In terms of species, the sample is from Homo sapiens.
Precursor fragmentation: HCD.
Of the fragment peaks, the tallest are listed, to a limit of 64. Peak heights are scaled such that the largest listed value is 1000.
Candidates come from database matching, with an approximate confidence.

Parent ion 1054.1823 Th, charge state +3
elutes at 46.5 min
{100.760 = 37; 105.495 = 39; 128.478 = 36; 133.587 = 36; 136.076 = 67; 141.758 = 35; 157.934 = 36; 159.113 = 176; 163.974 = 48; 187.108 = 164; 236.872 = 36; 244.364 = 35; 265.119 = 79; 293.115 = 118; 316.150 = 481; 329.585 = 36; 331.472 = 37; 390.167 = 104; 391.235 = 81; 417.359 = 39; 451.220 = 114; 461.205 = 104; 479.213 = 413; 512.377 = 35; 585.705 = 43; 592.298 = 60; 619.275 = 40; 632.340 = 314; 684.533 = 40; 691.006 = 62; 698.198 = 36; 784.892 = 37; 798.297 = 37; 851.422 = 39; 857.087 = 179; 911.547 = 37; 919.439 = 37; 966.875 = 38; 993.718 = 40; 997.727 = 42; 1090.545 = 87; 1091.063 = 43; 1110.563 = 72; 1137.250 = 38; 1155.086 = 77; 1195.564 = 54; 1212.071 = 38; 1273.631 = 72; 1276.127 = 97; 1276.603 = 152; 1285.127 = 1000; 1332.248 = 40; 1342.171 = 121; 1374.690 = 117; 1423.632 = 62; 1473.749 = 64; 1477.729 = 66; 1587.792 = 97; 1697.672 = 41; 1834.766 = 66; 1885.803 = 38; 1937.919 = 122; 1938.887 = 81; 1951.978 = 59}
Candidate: SVEYIPYEAGTYSLNVTYGGHQVPGSPFK (good, 90%)
Mods: none | Monoisotopic mass: 3159.5189 Da | Precursor error: +1.9 ppm | Intensity explained: 66% | Backbone bonds with an ion: 12 of 28 | Species: Homo sapiens | Observed mass: 3159.525 Da
Fragment assignments:
{100.760 = 37 unknown; 105.495 = 39 unknown; 128.478 = 36 unknown; 133.587 = 36 unknown; 136.076 = 67 Imm-Y; 141.758 = 35 unknown; 157.934 = 36 unknown; 159.113 = 176 a2; 163.974 = 48 unknown; 187.108 = 164 b2; 236.872 = 36 unknown; 244.364 = 35 unknown; 265.119 = 79 int. TY; 293.115 = 118 int. EY; 316.150 = 481 b3; 329.585 = 36 unknown; 331.472 = 37 unknown; 390.167 = 104 int. PYE; 391.235 = 81 y3; 417.359 = 39 unknown; 451.220 = 114 a4; 461.205 = 104 b4-H2O; 479.213 = 413 b4; 512.377 = 35 unknown; 585.705 = 43 unknown; 592.298 = 60 b5; 619.275 = 40 int. PYEAGT; 632.340 = 314 y6; 684.533 = 40 unknown; 691.006 = 62 unknown; 698.198 = 36 unknown; 784.892 = 37 unknown; 798.297 = 37 unknown; 851.422 = 39 unknown; 857.087 = 179 unknown; 911.547 = 37 unknown; 919.439 = 37 unknown; 966.875 = 38 unknown; 993.718 = 40 unknown; 997.727 = 42 unknown; 1090.545 = 87 y21++; 1091.063 = 43 unknown; 1110.563 = 72 y11; 1137.250 = 38 unknown; 1155.086 = 77 unknown; 1195.564 = 54 unknown; 1212.071 = 38 unknown; 1273.631 = 72 y12; 1276.127 = 97 y24-H2O++; 1276.603 = 152 y24-NH3++; 1285.127 = 1000 y24++; 1332.248 = 40 unknown; 1342.171 = 121 unknown; 1374.690 = 117 y13; 1423.632 = 62 unknown; 1473.749 = 64 y14; 1477.729 = 66 unknown; 1587.792 = 97 y15; 1697.672 = 41 unknown; 1834.766 = 66 unknown; 1885.803 = 38 unknown; 1937.919 = 122 unknown; 1938.887 = 81 unknown; 1951.978 = 59 unknown}